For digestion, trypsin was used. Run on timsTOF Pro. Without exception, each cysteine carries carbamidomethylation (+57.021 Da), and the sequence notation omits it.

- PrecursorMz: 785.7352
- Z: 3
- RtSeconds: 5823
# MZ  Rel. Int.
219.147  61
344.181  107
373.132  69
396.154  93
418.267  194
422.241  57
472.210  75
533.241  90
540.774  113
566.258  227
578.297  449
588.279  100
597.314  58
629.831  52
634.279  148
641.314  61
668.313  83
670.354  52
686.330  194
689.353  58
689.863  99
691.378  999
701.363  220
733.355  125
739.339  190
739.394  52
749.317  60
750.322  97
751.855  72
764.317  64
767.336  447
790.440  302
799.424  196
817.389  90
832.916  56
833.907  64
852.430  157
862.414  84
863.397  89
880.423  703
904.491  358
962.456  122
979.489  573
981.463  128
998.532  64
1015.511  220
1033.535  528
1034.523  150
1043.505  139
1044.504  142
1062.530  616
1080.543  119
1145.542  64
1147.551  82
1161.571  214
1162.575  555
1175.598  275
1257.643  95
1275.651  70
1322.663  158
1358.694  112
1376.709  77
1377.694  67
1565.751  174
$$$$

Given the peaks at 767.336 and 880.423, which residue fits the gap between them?
A residue mass of 113.084, that of leucine or isoleucine (L/I), matches the observed gap of 113.087.

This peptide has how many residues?
Peptide length = 21 residues.

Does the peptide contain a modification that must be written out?
Yes, the peptide bears oxidation on M4.

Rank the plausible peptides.
  VFTM(+15.99)ASNLVTIEENVICSALK - 0.99

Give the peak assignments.
219.147 -> a2; 344.181 -> internal-TIE; 373.132 -> internal-EEN; 418.267 -> y4; 566.258 -> b5; 578.297 -> y5; 691.378 -> y6; 739.339 -> a7; 767.336 -> b7; 790.440 -> y7; 852.430 -> a8; 862.414 -> b8-H2O; 863.397 -> b8-NH3; 880.423 -> b8; 904.491 -> y8; 962.456 -> b9-NH3; 979.489 -> b9; 1015.511 -> y9-H2O; 1033.535 -> y9; 1062.530 -> b10-H2O; 1080.543 -> b10; 1145.542 -> y10-NH3; 1162.575 -> y10; 1175.598 -> b11-H2O; 1257.643 -> y11-H2O; 1275.651 -> y11; 1322.663 -> b12; 1358.694 -> y12-H2O; 1376.709 -> y12; 1565.751 -> b14

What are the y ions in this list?
y4, y5, y6, y7, y8, y9, y10, y11 and y12.

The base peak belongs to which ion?
The peak at m/z 691.378 is the ion y6, which here means the last 6 residues (ICSALK), charge 1+.

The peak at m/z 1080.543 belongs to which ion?
m/z 1080.543 is due to b10, that is, the first 10 residues (VFTMASNLVT), charge 1+.